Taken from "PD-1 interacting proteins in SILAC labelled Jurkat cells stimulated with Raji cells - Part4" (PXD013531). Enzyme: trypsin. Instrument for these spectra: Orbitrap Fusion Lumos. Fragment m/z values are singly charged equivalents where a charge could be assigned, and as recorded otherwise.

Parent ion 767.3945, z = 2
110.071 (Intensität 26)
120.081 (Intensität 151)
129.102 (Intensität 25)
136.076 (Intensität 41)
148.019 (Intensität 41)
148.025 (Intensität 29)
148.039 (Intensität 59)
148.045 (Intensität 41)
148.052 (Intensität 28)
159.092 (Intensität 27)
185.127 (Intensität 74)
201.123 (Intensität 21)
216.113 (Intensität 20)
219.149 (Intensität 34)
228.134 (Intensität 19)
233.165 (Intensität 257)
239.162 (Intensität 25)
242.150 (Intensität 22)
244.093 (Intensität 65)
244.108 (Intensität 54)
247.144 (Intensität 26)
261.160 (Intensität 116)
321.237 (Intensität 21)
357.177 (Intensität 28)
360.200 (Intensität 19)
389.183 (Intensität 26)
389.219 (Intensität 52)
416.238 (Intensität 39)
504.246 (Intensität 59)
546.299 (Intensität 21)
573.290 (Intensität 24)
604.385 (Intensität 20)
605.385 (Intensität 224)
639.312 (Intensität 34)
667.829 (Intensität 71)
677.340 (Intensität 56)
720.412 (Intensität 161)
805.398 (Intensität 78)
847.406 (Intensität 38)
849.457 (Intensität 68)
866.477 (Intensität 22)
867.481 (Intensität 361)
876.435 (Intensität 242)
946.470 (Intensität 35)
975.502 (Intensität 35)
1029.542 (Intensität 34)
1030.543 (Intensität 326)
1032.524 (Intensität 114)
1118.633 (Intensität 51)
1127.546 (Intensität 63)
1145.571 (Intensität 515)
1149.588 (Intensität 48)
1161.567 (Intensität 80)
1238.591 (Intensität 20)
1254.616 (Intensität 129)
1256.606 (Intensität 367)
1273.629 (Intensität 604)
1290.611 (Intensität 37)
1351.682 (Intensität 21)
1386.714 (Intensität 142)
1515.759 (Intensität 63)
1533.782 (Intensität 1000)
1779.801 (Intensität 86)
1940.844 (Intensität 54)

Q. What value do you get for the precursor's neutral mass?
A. With 1.00728 as the proton mass, (m/z − 1.00728) × 2 = 1532.774 Da.

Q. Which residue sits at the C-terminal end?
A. Arginine, i.e. R.

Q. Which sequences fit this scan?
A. FLQDYFDGNLK[Label:13C(6)15N(2)]R[Label:13C(6)15N(4)] (prob. 99%)

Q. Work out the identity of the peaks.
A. F immonium (120.081) | Y immonium (136.076) | y1+ (185.127) | int(NL) (228.134) | a2+ (233.165) | int(LQ) (242.150) | int(QD) (244.093) | b2+ (261.160) | y2+ (321.237) | int(LQD) (357.177) | b3+ (389.219) | b4+ (504.246) | y9++ (573.290) | y5+ (605.385) | y6+ (720.412) | y7+ (867.481) | y8+ (1030.543) | y9+ (1145.571) | y10-NH3+ (1256.606) | y10+ (1273.629) | y11+ (1386.714) | p+ (1533.782)